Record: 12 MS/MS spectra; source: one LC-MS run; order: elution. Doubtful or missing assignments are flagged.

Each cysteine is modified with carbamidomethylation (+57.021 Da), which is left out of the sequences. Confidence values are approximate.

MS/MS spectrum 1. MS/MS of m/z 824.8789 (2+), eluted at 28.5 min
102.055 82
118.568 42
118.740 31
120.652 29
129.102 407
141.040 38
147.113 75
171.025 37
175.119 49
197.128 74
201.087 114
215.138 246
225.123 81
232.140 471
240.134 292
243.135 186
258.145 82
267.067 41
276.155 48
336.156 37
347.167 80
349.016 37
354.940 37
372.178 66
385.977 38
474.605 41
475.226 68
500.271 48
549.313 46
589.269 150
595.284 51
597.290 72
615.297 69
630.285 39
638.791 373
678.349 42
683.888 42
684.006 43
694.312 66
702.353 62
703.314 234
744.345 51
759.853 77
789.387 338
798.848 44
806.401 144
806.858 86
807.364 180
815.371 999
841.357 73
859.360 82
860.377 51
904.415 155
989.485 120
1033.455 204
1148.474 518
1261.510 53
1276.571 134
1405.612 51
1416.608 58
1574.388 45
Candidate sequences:
1) ELEKDEDSLNQDGR isolated at M+1 | 99%
Formula: C65H106N20O30 | Bonds covered: 13 of 13 | Protein match: NECAP PHear domain-containing protein (AXG93_4225s1270, A0A176WTF1)
Explained peaks: y1 175.119; y2 232.140; y3 347.167; y4 475.226; y5 589.269; y6 702.353; y7 789.387; y8 904.415; y9 1033.455; y10 1148.474; y11 1276.571; y11^2+ 638.791; y12 1405.612; y12^2+ 703.314; y13^2+ 759.853; b2 243.135; b3 372.178; b4 500.271; b5 615.297; b6 744.345; b7 859.360; b12 1416.608; y11-NH3^2+ 630.285; y12-H2O^2+ 694.312; b2-H2O 225.123; b5-H2O 597.290; b7-H2O 841.357; a1 102.055; a2 215.138; p-H2O^2+ 815.371; internal-EK-H2O 240.134; internal-EK 258.145

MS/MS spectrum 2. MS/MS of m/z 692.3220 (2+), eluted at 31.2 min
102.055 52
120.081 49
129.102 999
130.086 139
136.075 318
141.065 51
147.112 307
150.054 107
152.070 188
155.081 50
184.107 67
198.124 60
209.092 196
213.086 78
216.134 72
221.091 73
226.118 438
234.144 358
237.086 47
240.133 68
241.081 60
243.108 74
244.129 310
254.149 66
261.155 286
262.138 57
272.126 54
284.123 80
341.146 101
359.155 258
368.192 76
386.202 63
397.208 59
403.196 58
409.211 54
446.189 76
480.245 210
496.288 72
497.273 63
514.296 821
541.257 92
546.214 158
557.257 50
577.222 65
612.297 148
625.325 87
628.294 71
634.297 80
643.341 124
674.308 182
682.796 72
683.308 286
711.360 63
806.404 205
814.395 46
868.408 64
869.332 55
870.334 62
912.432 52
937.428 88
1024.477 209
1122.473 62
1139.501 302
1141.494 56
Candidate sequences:
1) DKDSMYEPGVNK isolated at M+1 | 90%
Formula: C58H91N15O22S | Bonds covered: 9 of 11
Explained peaks: y1 147.112; y2 261.155; y5 514.296; y6 643.341; y7 806.404; y9 1024.477; y10 1139.501; y11^2+ 634.297; b2 244.129; b3 359.155; b4 446.189; b5 577.222; b7 869.332; b10 1122.473; y1-H2O 129.102; y1-NH3 130.086; y5-NH3 497.273; y6-H2O 625.325; b2-H2O 226.118; b3-H2O 341.146; a2 216.134; p-NH3^2+ 683.308; internal-PG 155.081; internal-PGV 254.149; internal-EPG 284.123; internal-PGVN 368.192; E immonium 102.055; Y immonium 136.075; b7 iso1 870.334

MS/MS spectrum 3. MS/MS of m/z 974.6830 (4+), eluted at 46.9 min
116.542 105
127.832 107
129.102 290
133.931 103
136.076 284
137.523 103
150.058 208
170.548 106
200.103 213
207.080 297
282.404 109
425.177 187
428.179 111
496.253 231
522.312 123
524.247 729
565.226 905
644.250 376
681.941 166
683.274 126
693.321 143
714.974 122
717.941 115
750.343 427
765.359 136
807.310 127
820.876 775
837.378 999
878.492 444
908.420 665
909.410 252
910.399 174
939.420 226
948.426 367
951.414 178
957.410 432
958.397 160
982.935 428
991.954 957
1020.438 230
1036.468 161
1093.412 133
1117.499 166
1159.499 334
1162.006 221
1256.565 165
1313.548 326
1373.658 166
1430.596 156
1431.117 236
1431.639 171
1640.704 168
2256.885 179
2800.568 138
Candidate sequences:
1) TEHGVPSQDAHPQQQPSASPN[Deamidated]GASTDYAQASGKPSSSGM | 80%
Explained peaks: y1 150.058; y2 207.080; y6 565.226; y7 693.321; y8 750.343; y9 837.378; y10 908.420; y11 1036.468; y20^2+ 957.410; b4 425.177; b5 524.247; b9 951.414; b11 1159.499; b12 1256.565; b15^2+ 820.876; b18^2+ 948.426; b19^2+ 991.954; b23^2+ 1162.006; b26^2+ 1313.548; b28^2+ 1430.596; b30^3+ 1020.438; b18-H2O^2+ 939.420; b19-H2O^2+ 982.935; b22-H2O^2+ 1117.499; a5 496.253; internal-AQ 200.103; internal-PSQD 428.179; Y immonium 136.076

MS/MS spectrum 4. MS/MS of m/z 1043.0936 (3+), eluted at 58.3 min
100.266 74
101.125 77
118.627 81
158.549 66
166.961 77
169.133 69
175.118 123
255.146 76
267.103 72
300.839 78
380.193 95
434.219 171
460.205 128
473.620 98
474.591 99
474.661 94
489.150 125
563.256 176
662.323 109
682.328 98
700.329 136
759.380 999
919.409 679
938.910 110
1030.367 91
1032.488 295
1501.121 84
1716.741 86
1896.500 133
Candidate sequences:
1) KQEQGESESEDEDEEDTELCPVECVR isolated at M+1 | 90%
Formula: C122H192N34O58S2 | Bonds covered: 8 of 25
Explained peaks: y1 175.118; y3 434.219; y4 563.256; y5 662.323; y6 759.380; y6^2+ 380.193; y7 919.409; y7^2+ 460.205; y8 1032.488; b6 700.329; b6-H2O 682.328

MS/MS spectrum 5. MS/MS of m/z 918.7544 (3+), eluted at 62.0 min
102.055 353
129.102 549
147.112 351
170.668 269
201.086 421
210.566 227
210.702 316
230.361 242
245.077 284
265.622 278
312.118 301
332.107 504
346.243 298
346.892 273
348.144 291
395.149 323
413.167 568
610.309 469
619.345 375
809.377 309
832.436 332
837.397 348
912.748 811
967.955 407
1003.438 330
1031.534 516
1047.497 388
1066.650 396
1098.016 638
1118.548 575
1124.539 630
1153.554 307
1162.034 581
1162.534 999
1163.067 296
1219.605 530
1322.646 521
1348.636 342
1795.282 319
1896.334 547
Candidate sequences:
1) EDSVETSAKEEAEETSAQDLEEAKK isolated at M+1 | 90%
Formula: C111H181N29O52 | Bonds covered: 11 of 24 | Protein match: WW domain-containing protein (AXG93_3105s1270, A0A176WJK8)
Explained peaks: y1 147.112; y3 346.243; y7 832.436; y9 1031.534; y10 1118.548; y11 1219.605; y11^2+ 610.309; y12 1348.636; y17^2+ 967.955; y21^2+ 1162.034; b2 245.077; b3 332.107; y1-H2O 129.102; b4-H2O 413.167; a1 102.055; p-NH3^3+ 912.748; internal-EA 201.086; y21^2+ iso1 1162.534

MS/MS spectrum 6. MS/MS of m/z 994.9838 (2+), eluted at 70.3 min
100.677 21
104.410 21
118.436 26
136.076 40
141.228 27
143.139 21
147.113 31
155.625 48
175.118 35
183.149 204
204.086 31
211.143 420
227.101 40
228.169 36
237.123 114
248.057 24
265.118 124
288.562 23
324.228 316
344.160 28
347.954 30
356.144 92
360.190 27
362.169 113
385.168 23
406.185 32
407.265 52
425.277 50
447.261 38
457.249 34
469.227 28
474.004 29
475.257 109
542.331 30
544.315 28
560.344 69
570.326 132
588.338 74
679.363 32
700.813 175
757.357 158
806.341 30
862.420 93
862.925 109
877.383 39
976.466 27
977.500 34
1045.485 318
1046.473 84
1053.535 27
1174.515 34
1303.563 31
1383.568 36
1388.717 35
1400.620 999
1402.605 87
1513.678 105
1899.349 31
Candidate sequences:
1) TYPILPEEPAANNTAACR isolated at M+1 | 99%
Formula: C85H134N24O29S | Bonds covered: 10 of 17
Explained peaks: y1 175.118; y3 406.185; y8 877.383; y10 1045.485; y11 1174.515; y12 1303.563; y13 1400.620; y13^2+ 700.813; y14^2+ 757.357; y16^2+ 862.420; b2 265.118; b3 362.169; b4 475.257; b5 588.338; b3-H2O 344.160; b4-H2O 457.249; b5-H2O 570.326; a2 237.123; a4 447.261; a5 560.344; internal-PI-CO 183.149; internal-PI 211.143; internal-PE 227.101; internal-PIL 324.228; internal-PEE 356.144; internal-LPEE 469.227; internal-PILPEE 679.363; Y immonium 136.076; y16^2+ iso1 862.925

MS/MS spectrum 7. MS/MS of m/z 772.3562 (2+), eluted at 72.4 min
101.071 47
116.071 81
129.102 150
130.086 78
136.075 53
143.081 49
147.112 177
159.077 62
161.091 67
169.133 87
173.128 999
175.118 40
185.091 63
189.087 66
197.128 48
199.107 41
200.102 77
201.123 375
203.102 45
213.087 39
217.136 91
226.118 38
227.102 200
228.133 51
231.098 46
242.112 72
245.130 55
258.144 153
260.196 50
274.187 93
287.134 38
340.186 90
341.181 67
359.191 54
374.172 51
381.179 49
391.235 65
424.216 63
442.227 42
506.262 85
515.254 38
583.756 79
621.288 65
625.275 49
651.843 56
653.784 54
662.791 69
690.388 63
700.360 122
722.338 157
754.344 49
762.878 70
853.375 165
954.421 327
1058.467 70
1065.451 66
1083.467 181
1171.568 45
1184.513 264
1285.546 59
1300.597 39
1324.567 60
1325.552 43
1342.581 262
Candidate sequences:
1) SLGTTETMTDDMLK isolated at M+1 | 99%
Formula: C62H107N15O26S2 | Bonds covered: 12 of 13
Explained peaks: y1 147.112; y2 260.196; y3 391.235; y4 506.262; y5 621.288; y6 722.338; y7 853.375; y8 954.421; y9 1083.467; y10 1184.513; y12 1342.581; b2 201.123; b3 258.144; b4 359.191; y1-H2O 129.102; y1-NH3 130.086; y9-H2O 1065.451; y10-H2O^2+ 583.756; y12-H2O 1324.567; y12-NH3 1325.552; y12-H2O^2+ 662.791; b4-H2O 341.181; b5-H2O 442.227; a2 173.128; internal-GT 159.077; internal-TT-H2O 185.091; internal-TT 203.102; internal-TE-H2O 213.087; internal-ML-CO 217.136; internal-TE 231.098; internal-ML 245.130

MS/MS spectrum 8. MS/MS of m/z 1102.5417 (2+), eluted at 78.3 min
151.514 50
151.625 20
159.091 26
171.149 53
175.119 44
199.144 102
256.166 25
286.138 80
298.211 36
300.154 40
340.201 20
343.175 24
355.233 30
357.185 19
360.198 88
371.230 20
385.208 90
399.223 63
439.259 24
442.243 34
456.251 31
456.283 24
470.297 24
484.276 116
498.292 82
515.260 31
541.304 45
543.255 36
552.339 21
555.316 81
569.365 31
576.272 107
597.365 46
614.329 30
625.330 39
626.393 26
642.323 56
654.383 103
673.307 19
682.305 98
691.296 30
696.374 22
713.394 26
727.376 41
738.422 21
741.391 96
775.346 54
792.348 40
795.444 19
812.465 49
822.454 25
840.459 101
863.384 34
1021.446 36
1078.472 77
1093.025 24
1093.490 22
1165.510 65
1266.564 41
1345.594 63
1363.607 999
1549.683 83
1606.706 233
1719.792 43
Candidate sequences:
1) VVVGEIGWPTSGGTATDTDNAR isolated at M+1 | 99%
Formula: C93H147N27O35 | Bonds covered: 17 of 21
Explained peaks: y1 175.119; y3 360.198; y5 576.272; y6 691.296; y7 792.348; y8 863.384; y10 1021.446; y11 1078.472; y12 1165.510; y13 1266.564; y14 1363.607; y14^2+ 682.305; y15 1549.683; y15^2+ 775.346; y16 1606.706; y17 1719.792; b2 199.144; b3 298.211; b4 355.233; b5 484.276; b6 597.365; b7 654.383; b8 840.459; y3-NH3 343.175; y14-H2O 1345.594; y14-H2O^2+ 673.307; b8-H2O 822.454; a2 171.149; a5 456.283; a6 569.365; a8 812.465; p-H2O^2+ 1093.025; internal-VVG 256.166; internal-VGE 286.138; internal-GEI 300.154; internal-VVGE 385.208; internal-VGEI 399.223; W immonium 159.091

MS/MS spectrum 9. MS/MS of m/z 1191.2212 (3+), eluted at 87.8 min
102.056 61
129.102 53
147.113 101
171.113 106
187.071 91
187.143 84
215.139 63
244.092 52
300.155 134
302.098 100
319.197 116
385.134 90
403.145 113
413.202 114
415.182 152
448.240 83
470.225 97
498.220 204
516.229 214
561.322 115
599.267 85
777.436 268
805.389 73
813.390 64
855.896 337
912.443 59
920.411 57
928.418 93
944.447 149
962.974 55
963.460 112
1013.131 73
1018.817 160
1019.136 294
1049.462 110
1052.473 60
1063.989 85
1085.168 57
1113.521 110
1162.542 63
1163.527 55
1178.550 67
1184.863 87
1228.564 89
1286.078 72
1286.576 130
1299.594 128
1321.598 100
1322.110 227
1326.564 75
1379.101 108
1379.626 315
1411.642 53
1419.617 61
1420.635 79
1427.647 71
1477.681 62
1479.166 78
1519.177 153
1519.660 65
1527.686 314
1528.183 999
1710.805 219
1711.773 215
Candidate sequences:
1) LGEDTPSLDADTEVSDTLPWQHIEDEDIETAK isolated at M+2 | 99%
Formula: C152H233N37O62 | Bonds covered: 24 of 31 | Protein match: tRNA pseudouridine(55) synthase (AXG93_2396s1510, A0A176VD04)
Explained peaks: y1 147.113; y3 319.197; y4 448.240; y5 561.322; y7 805.389; y8 920.411; y9 1049.462; y10 1162.542; y11 1299.594; y12 1427.647; y14 1710.805; y14^2+ 855.896; y15^2+ 912.443; y16^2+ 962.974; y18^2+ 1063.989; y19^2+ 1113.521; y21^2+ 1228.564; y22^2+ 1286.078; y23^2+ 1321.598; y24^2+ 1379.101; y26^2+ 1479.166; y27^2+ 1527.686; b2 171.113; b3 300.155; b4 415.182; b5 516.229; b8 813.390; b9 928.418; y1-H2O 129.102; y27-NH3^2+ 1519.177; b5-H2O 498.220; b13-H2O 1326.564; p-NH3^3+ 1184.863; internal-GE 187.071; internal-TL-CO 187.143; internal-TL 215.139; internal-GED 302.098; internal-GEDT 403.145; internal-PSLD 413.202; internal-PSLDAD 599.267; E immonium 102.056; y22^2+ iso1 1286.576; y23^2+ iso1 1322.110; y27^2+ iso1 1528.183

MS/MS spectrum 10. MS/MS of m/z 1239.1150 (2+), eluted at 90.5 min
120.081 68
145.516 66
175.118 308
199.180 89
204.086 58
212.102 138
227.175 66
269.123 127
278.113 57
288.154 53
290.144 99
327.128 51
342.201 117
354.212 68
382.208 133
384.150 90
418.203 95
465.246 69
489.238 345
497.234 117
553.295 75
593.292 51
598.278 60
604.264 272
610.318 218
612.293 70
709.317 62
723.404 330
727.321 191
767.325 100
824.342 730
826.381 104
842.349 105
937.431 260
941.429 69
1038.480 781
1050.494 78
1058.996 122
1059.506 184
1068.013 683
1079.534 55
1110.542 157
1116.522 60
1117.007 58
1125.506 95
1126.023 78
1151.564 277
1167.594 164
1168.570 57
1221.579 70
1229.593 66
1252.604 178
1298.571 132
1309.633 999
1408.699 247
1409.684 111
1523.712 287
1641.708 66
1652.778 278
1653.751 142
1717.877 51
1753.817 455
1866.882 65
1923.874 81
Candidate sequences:
1) LLDPNGLTEDVGTITLGYDAQDR isolated at M+1 | 99%
Formula: C106H170N28O40 | Bonds covered: 20 of 22 | Protein match: EF-hand domain-containing protein (AXG93_1847s1380, A0A176VIC0)
Explained peaks: y1 175.118; y2 290.144; y3 418.203; y4 489.238; y5 604.264; y6 767.325; y7 824.342; y8 937.431; y9 1038.480; y10 1151.564; y11 1252.604; y12 1309.633; y13 1408.699; y14 1523.712; y15 1652.778; y16 1753.817; y17 1866.882; y20^2+ 1068.013; b2 227.175; b3 342.201; b5 553.295; b6 610.318; b7 723.404; b11 1167.594; y20-H2O^2+ 1058.996; y20-NH3^2+ 1059.506; y21-H2O^2+ 1116.522; y21-NH3^2+ 1117.007; b6-NH3 593.292; b10-H2O 1050.494; a2 199.180; p-H2O^2+ 1229.593; internal-PN 212.102; internal-PNG 269.123; internal-DPN 327.128; internal-PNGL 382.208; internal-DPNG 384.150; internal-PNGLTE 612.293

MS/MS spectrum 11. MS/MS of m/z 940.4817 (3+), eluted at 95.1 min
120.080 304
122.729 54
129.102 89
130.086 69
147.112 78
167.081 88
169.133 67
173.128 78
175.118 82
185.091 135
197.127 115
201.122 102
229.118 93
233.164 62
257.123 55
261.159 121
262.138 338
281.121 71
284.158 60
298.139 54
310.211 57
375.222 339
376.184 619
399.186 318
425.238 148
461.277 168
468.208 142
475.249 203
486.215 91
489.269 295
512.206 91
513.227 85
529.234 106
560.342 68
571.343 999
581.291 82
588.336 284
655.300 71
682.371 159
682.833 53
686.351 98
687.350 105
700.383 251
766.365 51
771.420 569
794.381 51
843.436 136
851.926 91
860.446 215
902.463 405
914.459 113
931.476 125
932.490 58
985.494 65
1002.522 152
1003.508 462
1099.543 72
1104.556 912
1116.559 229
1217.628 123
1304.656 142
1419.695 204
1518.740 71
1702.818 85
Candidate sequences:
1) LDFLVSNAAANPSVDSITTMAEPVLDK isolated at M+1 | 99%
Formula: C123H200N30O43S | Bonds covered: 19 of 26
Explained peaks: y1 147.112; y2 262.138; y3 375.222; y5 571.343; y6 700.383; y7 771.420; y8 902.463; y9 1003.508; y10 1104.556; y11 1217.628; y13 1419.695; y16^2+ 851.926; b2 229.118; b3 376.184; b4 489.269; b5 588.336; b8 860.446; b9 931.476; b10 1002.522; b11 1116.559; y1-H2O 129.102; y1-NH3 130.086; y6-H2O 682.371; b9-NH3 914.459; b10-NH3 985.494; b11-NH3 1099.543; a2 201.122; a4 461.277; a5 560.342; internal-PS-H2O 167.081; internal-PV-CO 169.133; internal-PS 185.091; internal-PV 197.127; internal-FL-CO 233.164; internal-NAA 257.123; internal-FL 261.159; internal-PSV 284.158; internal-AEP 298.139; internal-PVL 310.211; internal-PSVD 399.186; internal-PVLD 425.238; internal-DFLV 475.249; internal-PSVDS 486.215; F immonium 120.080

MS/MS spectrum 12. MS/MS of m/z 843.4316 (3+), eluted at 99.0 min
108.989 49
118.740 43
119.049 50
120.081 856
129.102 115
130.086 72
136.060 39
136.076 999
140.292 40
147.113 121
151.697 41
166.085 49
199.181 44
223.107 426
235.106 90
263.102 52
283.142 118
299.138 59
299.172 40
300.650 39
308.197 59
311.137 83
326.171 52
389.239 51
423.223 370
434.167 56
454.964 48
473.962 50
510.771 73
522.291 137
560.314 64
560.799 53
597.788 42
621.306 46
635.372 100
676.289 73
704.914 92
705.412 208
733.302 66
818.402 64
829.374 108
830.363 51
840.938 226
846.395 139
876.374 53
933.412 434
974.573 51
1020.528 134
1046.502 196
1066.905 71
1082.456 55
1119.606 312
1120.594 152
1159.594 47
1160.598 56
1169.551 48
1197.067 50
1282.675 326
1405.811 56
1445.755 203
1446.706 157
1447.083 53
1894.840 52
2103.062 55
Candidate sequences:
1) DFGNIEGLPPLDVILGQDDEIEK isolated at M+2 | 90%
Formula: C112H176N26O40 | Bonds covered: 10 of 22 | Protein match: Small ribosomal subunit protein uS9c (AXG93_3437s1000, A0A176W0Q6)
Explained peaks: y1 147.113; y3 389.239; y8 933.412; y9 1046.502; y10 1159.594; y15^2+ 840.938; b2 263.102; b4 434.167; b6 676.289; b7 733.302; b8 846.395; y1-H2O 129.102; y1-NH3 130.086; y11-NH3^2+ 621.306; b8-NH3 829.374; a2 235.106; a8 818.402; internal-LGQ 299.172; internal-LPP 308.197; internal-PLD 326.171; internal-PPLD 423.223; internal-PPLDV 522.291; internal-PPLDVI 635.372; F immonium 120.081; y10 iso1 1160.598

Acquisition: Material from Marchantia polymorpha was analysed. Sample conditions: run type: fraction series; material: thallus with rhizoids; pooled conditions: Tak-1, Tak-2, Mpfer-1, Mpmri-1; extract: strong cation exchange fractionation; fraction: SCX fraction 5. Proteins were cut into peptides with trypsin. Instrument: Q Exactive Plus, HCD.